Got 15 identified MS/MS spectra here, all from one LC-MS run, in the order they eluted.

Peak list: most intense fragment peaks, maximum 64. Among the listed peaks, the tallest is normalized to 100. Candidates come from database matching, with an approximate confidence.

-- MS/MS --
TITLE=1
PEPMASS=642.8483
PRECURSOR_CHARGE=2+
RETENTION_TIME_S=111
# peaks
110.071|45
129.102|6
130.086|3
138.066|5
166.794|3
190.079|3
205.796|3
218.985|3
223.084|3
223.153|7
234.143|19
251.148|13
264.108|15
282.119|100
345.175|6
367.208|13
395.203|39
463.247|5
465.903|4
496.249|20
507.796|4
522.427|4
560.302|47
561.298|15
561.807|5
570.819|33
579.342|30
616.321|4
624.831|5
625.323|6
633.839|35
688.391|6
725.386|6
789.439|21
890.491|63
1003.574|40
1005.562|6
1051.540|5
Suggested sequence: SGHLTTKPTQSK
Confidence in the match: very high
Mods: none | Molecular formula: C54H93N17O19 | Monoisotopic mass: 1283.6834 Da | Intensity explained: 85%
Peak assignments:
110.07,imm(H)
129.10,y1-H2O+
130.09,y1-NH3+
223.15,internal-HL-CO
234.14,y2+
251.15,internal-HL
264.11,b3-H2O+
282.12,b3+
345.18,y3-NH3+
367.21,a4+
395.20,b4+
463.25,y4+
496.25,b5+
560.30,y5+
561.81,y10-H2O++
570.82,y10++
633.84,precursor-H2O++
688.39,y6+
725.39,b7+
789.44,y7+
890.49,y8+
1003.57,y9+
1051.54,b10+

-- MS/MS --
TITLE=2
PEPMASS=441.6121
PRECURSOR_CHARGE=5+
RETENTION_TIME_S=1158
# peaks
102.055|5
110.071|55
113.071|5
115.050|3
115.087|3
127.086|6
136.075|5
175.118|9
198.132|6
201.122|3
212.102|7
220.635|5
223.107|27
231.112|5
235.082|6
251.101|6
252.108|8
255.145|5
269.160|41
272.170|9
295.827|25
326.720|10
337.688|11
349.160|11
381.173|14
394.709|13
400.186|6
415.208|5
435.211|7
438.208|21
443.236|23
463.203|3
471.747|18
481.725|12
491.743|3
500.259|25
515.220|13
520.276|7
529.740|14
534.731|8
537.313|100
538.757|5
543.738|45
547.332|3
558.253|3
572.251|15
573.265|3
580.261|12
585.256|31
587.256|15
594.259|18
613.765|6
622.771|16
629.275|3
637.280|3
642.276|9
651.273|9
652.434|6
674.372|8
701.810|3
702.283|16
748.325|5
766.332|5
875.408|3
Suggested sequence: EFRGDDGRGGGTGGPNHPPAPR
Confidence in the match: high
Mods: none | Molecular formula: C91H138N34O31 | Monoisotopic mass: 2203.0267 Da | Intensity explained: 64%
Peak assignments:
102.06,a1+
110.07,imm(H)
115.05,internal-GG
175.12,y1+
212.10,internal-PN
220.64,y4++
252.11,internal-NH
255.15,y2-NH3+
269.16,y5++
272.17,y2+
295.83,y8+++
337.69,y6++
349.16,internal-PNH
394.71,y7++
415.21,b3-H2O+
438.21,precursor-NH3^5
443.24,y8++
471.75,y9++
491.74,y10-NH3++
500.26,y10++
537.31,y5+
543.74,b11-H2O++
587.26,b5-H2O+
594.26,b12-H2O++
622.77,b13-H2O++
674.37,y6+
702.28,b6-H2O+

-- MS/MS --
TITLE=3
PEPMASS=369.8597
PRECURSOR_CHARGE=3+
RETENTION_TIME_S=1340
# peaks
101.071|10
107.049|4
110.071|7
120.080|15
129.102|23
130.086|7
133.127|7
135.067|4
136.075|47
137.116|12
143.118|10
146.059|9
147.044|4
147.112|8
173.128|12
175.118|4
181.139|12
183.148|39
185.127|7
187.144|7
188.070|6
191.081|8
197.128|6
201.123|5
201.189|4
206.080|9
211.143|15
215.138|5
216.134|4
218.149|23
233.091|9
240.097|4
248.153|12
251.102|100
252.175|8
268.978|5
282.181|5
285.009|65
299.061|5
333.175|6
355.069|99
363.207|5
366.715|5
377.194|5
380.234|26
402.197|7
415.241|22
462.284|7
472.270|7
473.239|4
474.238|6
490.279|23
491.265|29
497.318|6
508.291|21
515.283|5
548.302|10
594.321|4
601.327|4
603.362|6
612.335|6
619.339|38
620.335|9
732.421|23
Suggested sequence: DYPLASKDAK
Confidence in the match: very high
Mods: none | Molecular formula: C49H78N12O17 | Monoisotopic mass: 1106.5608 Da | Intensity explained: 37%
Peak assignments:
129.10,y1-H2O+
130.09,y1-NH3+
136.08,imm(Y)
147.11,y1+
201.12,y2-NH3+
218.15,y2+
251.10,a2+
282.18,internal-PLA
333.18,y3+
366.72,y7++
402.20,internal-ASKD
415.24,y8++
548.30,y5+
601.33,y6-H2O+
612.34,internal-PLASKD
619.34,y6+
732.42,y7+

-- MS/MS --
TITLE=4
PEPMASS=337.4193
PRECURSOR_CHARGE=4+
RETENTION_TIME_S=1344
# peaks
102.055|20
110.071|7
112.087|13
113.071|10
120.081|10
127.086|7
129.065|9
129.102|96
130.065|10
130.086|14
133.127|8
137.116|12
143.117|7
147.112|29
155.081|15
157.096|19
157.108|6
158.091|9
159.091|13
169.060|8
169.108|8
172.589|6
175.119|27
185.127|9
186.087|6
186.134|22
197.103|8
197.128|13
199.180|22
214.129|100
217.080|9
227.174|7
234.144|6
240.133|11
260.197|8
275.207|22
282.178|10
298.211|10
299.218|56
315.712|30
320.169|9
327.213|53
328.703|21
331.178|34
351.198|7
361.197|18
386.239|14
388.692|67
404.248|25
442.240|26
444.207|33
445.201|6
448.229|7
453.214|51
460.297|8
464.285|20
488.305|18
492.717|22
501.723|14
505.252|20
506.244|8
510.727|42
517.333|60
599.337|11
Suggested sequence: RGLDEDRGSWR
Confidence in the match: very high
Mods: none | Molecular formula: C55H87N21O19 | Monoisotopic mass: 1345.6487 Da | Intensity explained: 50%
Peak assignments:
102.06,imm(E)
112.09,imm(R-NH3)
157.11,y1-H2O+
158.09,y1-NH3+
159.09,imm(W)
172.59,y2-NH3++
175.12,y1+
186.13,a2+
197.10,b2-NH3+
214.13,b2+
299.22,a3+
327.21,b3+
331.18,y5++
361.20,y2+
388.69,y6++
442.24,b4+
444.21,y7-H2O++
448.23,y3+
453.21,y7++
501.72,y8-H2O++
505.25,y4+
510.73,y8++

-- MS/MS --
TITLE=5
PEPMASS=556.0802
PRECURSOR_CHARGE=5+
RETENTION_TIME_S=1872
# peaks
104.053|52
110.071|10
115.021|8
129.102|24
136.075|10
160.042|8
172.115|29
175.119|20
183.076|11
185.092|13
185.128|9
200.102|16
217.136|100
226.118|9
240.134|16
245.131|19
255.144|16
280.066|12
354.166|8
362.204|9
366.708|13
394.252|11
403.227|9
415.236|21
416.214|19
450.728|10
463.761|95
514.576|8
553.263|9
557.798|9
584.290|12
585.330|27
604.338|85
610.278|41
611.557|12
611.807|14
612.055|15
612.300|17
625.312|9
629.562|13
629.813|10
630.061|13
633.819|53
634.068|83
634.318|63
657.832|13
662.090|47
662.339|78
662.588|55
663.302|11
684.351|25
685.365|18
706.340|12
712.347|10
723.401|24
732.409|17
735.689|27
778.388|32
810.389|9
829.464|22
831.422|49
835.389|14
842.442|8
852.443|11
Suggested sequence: MLAQKAEEKENHC(cam)PTMLRPLSHR
Confidence in the match: high
Mods: carbamidomethylation on C13 | Molecular formula: C116H194N38O35S3 | Monoisotopic mass: 2775.3731 Da | Intensity explained: 24%
Peak assignments:
104.05,imm(M)
110.07,imm(H)
175.12,y1+
217.14,a2+
245.13,b2+
403.23,y10+++
604.34,y10++
684.35,y11++
735.69,y18+++
778.39,y19+++

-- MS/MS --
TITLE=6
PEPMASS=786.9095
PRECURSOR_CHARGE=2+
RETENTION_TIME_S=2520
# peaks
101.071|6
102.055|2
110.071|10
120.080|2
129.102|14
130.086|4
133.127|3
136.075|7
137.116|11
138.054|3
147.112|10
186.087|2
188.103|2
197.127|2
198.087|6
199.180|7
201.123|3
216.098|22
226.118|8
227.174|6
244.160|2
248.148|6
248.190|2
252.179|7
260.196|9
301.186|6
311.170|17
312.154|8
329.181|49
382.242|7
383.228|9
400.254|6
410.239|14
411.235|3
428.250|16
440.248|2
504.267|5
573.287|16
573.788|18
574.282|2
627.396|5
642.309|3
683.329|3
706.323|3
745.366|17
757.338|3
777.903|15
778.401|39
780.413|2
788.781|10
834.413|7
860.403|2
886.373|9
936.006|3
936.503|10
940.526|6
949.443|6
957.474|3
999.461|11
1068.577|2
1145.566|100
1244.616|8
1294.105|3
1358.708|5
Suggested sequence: QSLVPVDKSDDELK
Confidence in the match: very high
Mods: none | Molecular formula: C67H113N17O26 | Monoisotopic mass: 1571.8043 Da | Intensity explained: 69%
Peak assignments:
101.07,a1+
102.06,imm(E)
129.10,y1-H2O+
130.09,y1-NH3+
147.11,y1+
188.10,a2+
197.13,internal-VP
198.09,b2-H2O+
201.12,internal-SL
216.10,b2+
260.20,y2+
301.19,a3+
311.17,b3-H2O+
312.15,b3-NH3+
329.18,b3+
400.25,a4+
410.24,b4-H2O+
428.25,b4+
440.25,internal-PVDK
504.27,y4+
573.29,y10++
573.79,y10++ isotope
642.31,internal-PVDKSD
706.32,y6+
777.90,precursor-H2O++
778.40,precursor-NH3++
834.41,y7+
936.50,b9-H2O+
949.44,y8+
1145.57,y10+

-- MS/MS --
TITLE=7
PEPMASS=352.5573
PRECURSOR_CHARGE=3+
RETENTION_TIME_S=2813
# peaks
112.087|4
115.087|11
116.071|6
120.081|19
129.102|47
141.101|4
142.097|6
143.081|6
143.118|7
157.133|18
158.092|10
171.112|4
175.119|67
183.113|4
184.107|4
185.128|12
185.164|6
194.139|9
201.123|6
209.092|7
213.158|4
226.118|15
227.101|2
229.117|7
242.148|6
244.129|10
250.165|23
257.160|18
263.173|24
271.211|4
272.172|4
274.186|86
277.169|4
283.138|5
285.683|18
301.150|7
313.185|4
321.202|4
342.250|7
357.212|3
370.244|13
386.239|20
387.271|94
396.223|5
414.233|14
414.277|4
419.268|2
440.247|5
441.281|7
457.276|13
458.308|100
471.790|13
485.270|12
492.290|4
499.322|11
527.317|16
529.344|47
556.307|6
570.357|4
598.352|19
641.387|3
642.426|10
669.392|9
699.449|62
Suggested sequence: LDKGLAALVR
Confidence in the match: very high
Mods: none | Molecular formula: C47H86N14O13 | Monoisotopic mass: 1054.6499 Da | Intensity explained: 74%
Peak assignments:
112.09,imm(R-NH3)
115.09,internal-AA-CO
143.08,internal-AA
143.12,internal-GL-CO
157.13,internal-LA-CO
158.09,y1-NH3+
171.11,internal-GL
175.12,y1+
185.13,internal-LA
185.16,internal-LV-CO
194.14,y3++
201.12,a2+
213.16,internal-LV
229.12,b2+
242.15,internal-GLA
244.13,internal-DK
257.16,y2-NH3+
274.19,y2+
301.15,internal-DKG
313.19,internal-GLAA
357.21,b3+
370.24,y3-NH3+
386.24,a4+
387.27,y3+
396.22,b4-H2O+
414.23,b4+
414.28,y8++
458.31,y4+
471.79,y9++
499.32,a5+
527.32,b5+
529.34,y5+
570.36,a6+
598.35,b6+
642.43,y6+
669.39,b7+
699.45,y7+

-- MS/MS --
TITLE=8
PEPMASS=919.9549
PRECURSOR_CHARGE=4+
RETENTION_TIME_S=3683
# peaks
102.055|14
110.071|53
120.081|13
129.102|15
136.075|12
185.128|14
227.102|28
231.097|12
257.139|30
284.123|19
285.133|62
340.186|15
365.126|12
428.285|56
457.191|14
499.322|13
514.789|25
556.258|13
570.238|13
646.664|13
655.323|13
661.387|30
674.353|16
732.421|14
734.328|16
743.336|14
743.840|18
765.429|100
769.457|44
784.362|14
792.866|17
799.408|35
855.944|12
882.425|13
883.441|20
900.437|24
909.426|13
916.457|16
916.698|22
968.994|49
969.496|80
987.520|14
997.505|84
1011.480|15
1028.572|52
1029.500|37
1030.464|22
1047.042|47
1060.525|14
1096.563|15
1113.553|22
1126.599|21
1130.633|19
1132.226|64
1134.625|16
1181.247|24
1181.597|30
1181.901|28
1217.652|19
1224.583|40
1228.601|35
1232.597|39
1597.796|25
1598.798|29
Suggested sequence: EKQQDATVEPETEVVGPELPDDLEPQAAPTSTKK
Confidence in the match: high
Mods: none | Molecular formula: C157H254N40O61 | Monoisotopic mass: 3675.8003 Da | Intensity explained: 43%
Peak assignments:
102.06,a1+
129.10,y1-H2O+
284.12,internal-GPE
340.19,internal-PEL
457.19,internal-EPET
514.79,y10++
556.26,internal-PETEV
570.24,internal-PDDLE
655.32,internal-PETEVV
661.39,y6+
732.42,y7+
734.33,b13-H2O++
743.34,b13++
743.84,b13++ isotope
792.87,b14++
799.41,y15++
855.94,y16++
882.43,b8-H2O+
883.44,y25+++
900.44,b8+
968.99,y18++
969.50,y18++ isotope
997.51,y19++
1011.48,b9-H2O+
1028.57,y10+
1047.04,y20++
1096.56,y21++
1597.80,y15+
1598.80,y15+ isotope

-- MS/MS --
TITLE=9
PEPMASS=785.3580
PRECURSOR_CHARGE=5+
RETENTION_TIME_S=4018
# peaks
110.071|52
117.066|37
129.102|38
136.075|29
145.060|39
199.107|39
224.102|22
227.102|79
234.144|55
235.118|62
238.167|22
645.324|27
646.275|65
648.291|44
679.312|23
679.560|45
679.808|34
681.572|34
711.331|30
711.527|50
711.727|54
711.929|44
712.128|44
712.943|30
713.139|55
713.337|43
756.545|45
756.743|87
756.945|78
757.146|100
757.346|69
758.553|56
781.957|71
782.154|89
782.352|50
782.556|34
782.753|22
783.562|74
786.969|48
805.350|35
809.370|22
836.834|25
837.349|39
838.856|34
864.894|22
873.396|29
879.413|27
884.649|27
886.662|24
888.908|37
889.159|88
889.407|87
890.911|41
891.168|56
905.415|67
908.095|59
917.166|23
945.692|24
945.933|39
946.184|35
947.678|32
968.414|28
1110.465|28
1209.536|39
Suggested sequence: GSPEPHTMIC(cam)VPAKEDFLQLHEDWHYC(cam)GPQESK
Confidence in the match: high
Mods: carbamidomethylation on C10 and carbamidomethylation on C27 | Molecular formula: C172H252N46O54S3 | Monoisotopic mass: 3921.7549 Da | Intensity explained: 43%
Peak assignments:
110.07,imm(H)
117.07,a2+
129.10,y1-H2O+
136.08,imm(Y)
145.06,b2+
224.10,b3-H2O+
234.14,y2+
645.32,y6+
646.28,y10++
713.34,b19+++
756.55,y31^5
756.74,y31^5 isotope
756.95,y31^5 2nd isotope
757.15,y31^5 3rd isotope
781.96,precursor-NH3^5
782.15,precursor-NH3^5 isotope
782.35,precursor-NH3^5 2nd isotope
782.56,precursor-NH3^5 3rd isotope
805.35,y7+
809.37,b15-NH3++
836.83,y13++
837.35,b8+
905.42,y22+++
968.41,y8+
1110.47,b10+
1209.54,b11+

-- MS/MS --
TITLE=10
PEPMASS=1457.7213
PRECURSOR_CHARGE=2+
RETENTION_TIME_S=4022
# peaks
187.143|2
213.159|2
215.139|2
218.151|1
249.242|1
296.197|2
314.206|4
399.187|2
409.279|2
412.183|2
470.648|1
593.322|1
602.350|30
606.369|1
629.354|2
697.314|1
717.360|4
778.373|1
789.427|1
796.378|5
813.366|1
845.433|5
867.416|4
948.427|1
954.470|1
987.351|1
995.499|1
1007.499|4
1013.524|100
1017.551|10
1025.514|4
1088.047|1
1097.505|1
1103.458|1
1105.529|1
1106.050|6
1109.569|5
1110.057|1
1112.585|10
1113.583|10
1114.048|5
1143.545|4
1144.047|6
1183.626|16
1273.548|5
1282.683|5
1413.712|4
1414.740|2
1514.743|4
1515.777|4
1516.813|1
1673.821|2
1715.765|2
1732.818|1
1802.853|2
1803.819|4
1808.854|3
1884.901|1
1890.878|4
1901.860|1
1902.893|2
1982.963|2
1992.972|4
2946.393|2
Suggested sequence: IVTISDPNNAGC(cam)SATMVAVPAGADPSTVAK
Confidence in the match: high
Mods: carbamidomethylation on C12 | Molecular formula: C122H204N34O44S2 | Monoisotopic mass: 2913.4212 Da | Intensity explained: 68%
Peak assignments:
187.14,internal-TI-CO
213.16,b2+
215.14,internal-TI
218.15,y2+
296.20,b3-H2O+
314.21,b3+
409.28,b4-H2O+
412.18,internal-PAGAD
602.35,y6+
629.35,b6+
845.43,y9+
954.47,b9+
995.50,y11-H2O+
1007.50,b10-H2O+
1013.52,y11+
1025.51,b10+
1112.59,y12+
1113.58,y12+ isotope
1143.55,y24++
1144.05,y24++ isotope
1183.63,y13+
1282.68,y14+
1413.71,y15+
1802.85,b18+
1884.90,b19-NH3+

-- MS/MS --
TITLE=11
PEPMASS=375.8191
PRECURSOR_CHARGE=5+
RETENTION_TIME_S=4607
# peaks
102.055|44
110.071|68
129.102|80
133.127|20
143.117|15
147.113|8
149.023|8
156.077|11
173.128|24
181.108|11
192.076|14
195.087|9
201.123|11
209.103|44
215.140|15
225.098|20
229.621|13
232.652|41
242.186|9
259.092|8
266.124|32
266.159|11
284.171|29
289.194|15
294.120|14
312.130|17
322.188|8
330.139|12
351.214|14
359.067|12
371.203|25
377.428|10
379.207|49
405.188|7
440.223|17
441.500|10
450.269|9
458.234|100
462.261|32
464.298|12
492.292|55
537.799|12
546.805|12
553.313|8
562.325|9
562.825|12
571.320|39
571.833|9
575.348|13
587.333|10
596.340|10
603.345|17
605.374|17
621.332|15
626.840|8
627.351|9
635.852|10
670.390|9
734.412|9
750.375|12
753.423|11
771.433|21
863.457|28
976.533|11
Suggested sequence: LAHGLLEELKTVLSSHK
Confidence in the match: very high
Mods: none | Molecular formula: C84H143N23O25 | Monoisotopic mass: 1874.0625 Da | Intensity explained: 75%
Peak assignments:
102.06,imm(E)
110.07,imm(H)
129.10,y1-H2O+
147.11,y1+
173.13,internal-TV-CO
181.11,internal-AH-CO
195.09,internal-HG
201.12,internal-TV
209.10,internal-AH
225.10,internal-SH
229.62,y4++
242.19,internal-LK
259.09,internal-EE
266.12,internal-AHG
266.16,y2-H2O+
284.17,y2+
294.12,internal-SSH-H2O
312.13,internal-SSH
322.19,b3+
351.21,a4+
371.20,y3+
379.21,b4+
440.22,y4-H2O+
450.27,y8++
458.23,y4+
464.30,a5+
492.29,b5+
553.31,y5-H2O+
562.33,y10-H2O++
562.83,y10-NH3++
571.32,y5+
603.35,b11++
605.37,b6+
626.84,y11-H2O++
635.85,y11++
670.39,y6+
734.41,b7+
753.42,y7-H2O+
771.43,y7+
863.46,b8+
976.53,b9+

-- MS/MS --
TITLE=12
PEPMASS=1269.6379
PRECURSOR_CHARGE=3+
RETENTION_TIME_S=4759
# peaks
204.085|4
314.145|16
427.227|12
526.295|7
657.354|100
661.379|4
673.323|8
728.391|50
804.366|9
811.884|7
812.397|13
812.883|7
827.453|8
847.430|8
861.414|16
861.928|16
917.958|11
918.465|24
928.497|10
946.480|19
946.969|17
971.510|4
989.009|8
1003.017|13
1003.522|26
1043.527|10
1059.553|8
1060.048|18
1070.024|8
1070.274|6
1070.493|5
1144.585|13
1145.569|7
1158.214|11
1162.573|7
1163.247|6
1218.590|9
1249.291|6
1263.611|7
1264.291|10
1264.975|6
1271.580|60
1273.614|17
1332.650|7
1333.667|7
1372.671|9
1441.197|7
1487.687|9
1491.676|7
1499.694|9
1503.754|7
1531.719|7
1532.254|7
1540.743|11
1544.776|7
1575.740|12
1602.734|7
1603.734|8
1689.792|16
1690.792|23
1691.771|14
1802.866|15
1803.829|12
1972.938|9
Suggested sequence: GQQLVM(ox)MPNKHNVEVLGILSDDVETDTVAPGENLK
Confidence in the match: high
Other possibilities: GQQLVMM(ox)PNKHNVEVLGILSDDVETDTVAPGENLK (very low)
Mods: oxidation on M6 | Molecular formula: C162H268N44O57S2 | Monoisotopic mass: 3805.8866 Da | Intensity explained: 63%
Peak assignments for the first candidate:
314.15,b3+
427.23,b4+
526.30,b5+
657.35,y6+
673.32,b6+
728.39,y7+
804.37,b7+
811.88,b14++
827.45,y8+
861.41,b15++
917.96,b16++
918.47,b16++ isotope
928.50,y9+
946.48,b17++
1003.02,b18++
1003.52,b18++ isotope
1043.53,y10+
1059.55,b19++
1060.05,b19++ isotope
1144.59,y11+
1263.61,precursor-H2O+++
1273.61,y12+
1332.65,y25++
1372.67,y13+
1487.69,y14+
1531.72,b28-NH3++
1575.74,b29++
1602.73,y15+
1603.73,y15+ isotope
1689.79,y16+
1690.79,y31++
1802.87,y17+
1972.94,y19+

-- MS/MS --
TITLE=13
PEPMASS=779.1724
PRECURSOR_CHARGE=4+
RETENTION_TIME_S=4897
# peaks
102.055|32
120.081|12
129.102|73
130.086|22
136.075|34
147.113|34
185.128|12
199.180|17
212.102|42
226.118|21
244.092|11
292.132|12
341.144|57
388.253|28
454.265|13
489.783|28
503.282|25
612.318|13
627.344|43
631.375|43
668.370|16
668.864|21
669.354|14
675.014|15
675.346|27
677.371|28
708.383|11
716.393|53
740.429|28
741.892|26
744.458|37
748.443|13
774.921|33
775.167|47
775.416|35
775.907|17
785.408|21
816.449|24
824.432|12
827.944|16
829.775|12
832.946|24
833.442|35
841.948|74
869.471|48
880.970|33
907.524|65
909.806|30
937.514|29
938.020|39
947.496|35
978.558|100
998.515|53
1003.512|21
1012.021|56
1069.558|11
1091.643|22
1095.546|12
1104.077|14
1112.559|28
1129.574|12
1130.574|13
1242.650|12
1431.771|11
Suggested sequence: LRELDLEENKLESLPNEIAYLKDLQK
Confidence in the match: very high
Mods: none | Molecular formula: C138H229N35O46 | Monoisotopic mass: 3112.6656 Da | Intensity explained: 87%
Peak assignments:
102.06,imm(E)
129.10,y1-H2O+
130.09,y1-NH3+
136.08,imm(Y)
147.11,y1+
185.13,internal-IA
212.10,internal-PN
244.09,internal-EN
341.14,internal-PNE
388.25,y3+
454.27,y7++
489.78,y8++
503.28,y4+
612.32,b10-NH3++
627.34,b5+
631.38,y5+
668.37,b11-H2O++
668.86,b11-NH3++
675.01,b17+++
675.35,b17+++ isotope
677.37,b11++
716.39,y12++
740.43,b6+
741.89,b12++
744.46,y6+
774.92,precursor-NH3++++
775.17,precursor-NH3++++ isotope
775.42,precursor-NH3++++ 2nd isotope
785.41,b13++
816.45,y14++
829.78,y21+++
832.95,b14-H2O++
833.44,b14-NH3++
841.95,b14++
869.47,b7+
880.97,y15++
907.52,y7+
937.51,y16++
938.02,y16++ isotope
947.50,b16++
978.56,y8+
998.52,b8+
1003.51,b17-NH3++
1012.02,b17++
1091.64,y9+
1104.08,b19++
1112.56,b9+
1431.77,y12+

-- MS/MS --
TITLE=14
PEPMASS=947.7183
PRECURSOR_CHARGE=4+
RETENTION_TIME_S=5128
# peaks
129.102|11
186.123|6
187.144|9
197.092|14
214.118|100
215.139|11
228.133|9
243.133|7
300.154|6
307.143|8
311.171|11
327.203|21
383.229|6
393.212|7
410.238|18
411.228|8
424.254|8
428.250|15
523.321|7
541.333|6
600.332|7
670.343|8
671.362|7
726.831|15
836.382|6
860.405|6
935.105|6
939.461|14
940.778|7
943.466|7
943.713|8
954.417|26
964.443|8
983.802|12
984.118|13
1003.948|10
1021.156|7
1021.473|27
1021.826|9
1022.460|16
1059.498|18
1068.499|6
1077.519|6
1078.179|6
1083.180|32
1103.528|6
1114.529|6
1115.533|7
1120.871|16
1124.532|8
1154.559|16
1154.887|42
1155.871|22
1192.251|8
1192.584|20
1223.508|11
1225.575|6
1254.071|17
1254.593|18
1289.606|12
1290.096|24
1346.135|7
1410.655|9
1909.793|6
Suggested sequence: VNLTLADLEQLAGSDLKVPNEDTKSDGPETTTQC(cam)K
Confidence in the match: very high
Mods: carbamidomethylation on C34 | Molecular formula: C158H263N43O62S | Monoisotopic mass: 3786.8469 Da | Intensity explained: 72%
Peak assignments:
129.10,y1-H2O+
186.12,a2+
187.14,internal-LT-CO
197.09,b2-NH3+
214.12,b2+
215.14,internal-LT
228.13,internal-NL
243.13,internal-LE
300.15,internal-LAD
307.14,y2+
311.17,internal-VPN
327.20,b3+
410.24,b4-H2O+
411.23,b4-NH3+
428.25,b4+
523.32,b5-H2O+
541.33,b5+
726.83,y13++
836.38,y23+++
943.47,precursor-NH3++++
943.71,precursor-NH3++++ isotope
954.42,y17++
964.44,y8+
1003.95,y18++
1021.16,y28+++
1021.47,y9+
1059.50,y29+++
1083.18,y30+++
1115.53,y20-H2O++
1120.87,y31+++
1124.53,y20++
1154.56,y32+++
1154.89,y32+++ isotope
1192.25,y33+++
1192.58,y33+++ isotope
1223.51,y11+
1225.58,y22++
1254.07,y23++
1289.61,y24++
1346.14,y25++

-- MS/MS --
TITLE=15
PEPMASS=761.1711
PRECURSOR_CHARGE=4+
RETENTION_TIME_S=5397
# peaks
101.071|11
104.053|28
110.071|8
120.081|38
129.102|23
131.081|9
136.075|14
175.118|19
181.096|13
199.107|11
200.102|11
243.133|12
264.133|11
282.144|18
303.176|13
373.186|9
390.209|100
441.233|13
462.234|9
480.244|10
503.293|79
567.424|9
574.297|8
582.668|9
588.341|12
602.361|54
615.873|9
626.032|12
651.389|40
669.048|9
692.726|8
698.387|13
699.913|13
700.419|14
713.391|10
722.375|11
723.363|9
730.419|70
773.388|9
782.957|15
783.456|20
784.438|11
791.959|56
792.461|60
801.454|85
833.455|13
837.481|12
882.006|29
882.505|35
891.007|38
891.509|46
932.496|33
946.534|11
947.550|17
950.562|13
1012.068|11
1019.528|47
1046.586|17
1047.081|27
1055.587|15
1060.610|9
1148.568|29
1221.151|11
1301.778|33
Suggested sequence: KLVLLGPHVLC(cam)APPSPTLESMAQVLSQR
Confidence in the match: very high
Mods: carbamidomethylation on C11 | Molecular formula: C135H229N37O38S2 | Monoisotopic mass: 3040.6566 Da | Intensity explained: 81%
Peak assignments:
101.07,imm(Q)
104.05,imm(M)
110.07,imm(H)
175.12,y1+
181.10,internal-PT-H2O
199.11,internal-PT
200.10,internal-AQ
243.13,internal-LE
264.13,internal-PPS-H2O
282.14,internal-PPS
303.18,y2+
373.19,y3-NH3+
390.21,y3+
441.23,internal-PTLE
480.24,internal-PPSPT
503.29,y4+
567.42,b5+
602.36,y5+
615.87,b11++
651.39,b12++
699.91,b13++
700.42,b13++ isotope
713.39,y6-NH3+
730.42,y6+
782.96,b15-H2O++
783.46,b15-H2O++ isotope
791.96,b15++
792.46,b15++ isotope
801.45,y7+
882.01,b17-H2O++
882.51,b17-H2O++ isotope
891.01,b17++
891.51,b17++ isotope
932.50,y8+
947.55,b18++
1012.07,b19++
1019.53,y9+
1046.59,b20-H2O++
1047.08,b20-NH3++
1055.59,b20++
1148.57,y10+
1301.78,b12+

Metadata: Origin (species): Homo sapiens. The protease used was trypsin. Frag. method: HCD.